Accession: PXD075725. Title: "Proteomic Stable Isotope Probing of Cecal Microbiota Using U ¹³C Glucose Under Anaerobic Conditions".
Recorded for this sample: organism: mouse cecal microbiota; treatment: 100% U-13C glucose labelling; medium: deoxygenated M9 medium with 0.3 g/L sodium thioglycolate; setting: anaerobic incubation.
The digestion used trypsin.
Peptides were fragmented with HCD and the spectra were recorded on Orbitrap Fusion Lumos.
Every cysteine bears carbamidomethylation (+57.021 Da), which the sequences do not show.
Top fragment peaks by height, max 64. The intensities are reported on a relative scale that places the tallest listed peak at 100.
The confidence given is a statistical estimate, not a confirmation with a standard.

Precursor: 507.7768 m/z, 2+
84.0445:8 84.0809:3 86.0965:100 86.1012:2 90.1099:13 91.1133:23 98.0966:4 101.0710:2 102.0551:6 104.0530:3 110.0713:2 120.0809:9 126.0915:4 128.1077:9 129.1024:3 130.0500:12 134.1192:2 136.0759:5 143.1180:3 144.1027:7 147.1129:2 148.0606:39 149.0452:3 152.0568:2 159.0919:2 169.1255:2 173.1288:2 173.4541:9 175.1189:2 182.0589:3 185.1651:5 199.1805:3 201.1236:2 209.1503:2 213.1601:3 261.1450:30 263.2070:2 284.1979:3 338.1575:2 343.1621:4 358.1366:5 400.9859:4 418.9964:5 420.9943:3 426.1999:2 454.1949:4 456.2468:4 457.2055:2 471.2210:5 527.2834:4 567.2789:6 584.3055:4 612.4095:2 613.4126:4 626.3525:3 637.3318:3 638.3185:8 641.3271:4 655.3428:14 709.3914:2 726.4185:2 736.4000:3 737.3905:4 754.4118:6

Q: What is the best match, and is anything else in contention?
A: QNDILAVIE
Conf.: 99%
Other possibilities: n/a

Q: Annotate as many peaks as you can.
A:
84.04 E-H2O immonium
86.10 L/I immonium
101.07 a1
102.06 E immonium
130.05 y1-H2O
148.06 y1
185.17 int(VI-CO)
213.16 int(VI)
261.15 y2
284.20 int(LAV)
343.16 int(NDI)
358.14 b3
454.19 b4-NH3
456.25 int(NDIL)
471.22 b4
567.28 b5-NH3
584.31 b5
637.33 b6-H2O
638.32 b6-NH3
655.34 b6
726.42 a7
736.40 b7-H2O
737.39 b7-NH3
754.41 b7

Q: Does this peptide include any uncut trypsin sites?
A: Missed cleavages: none.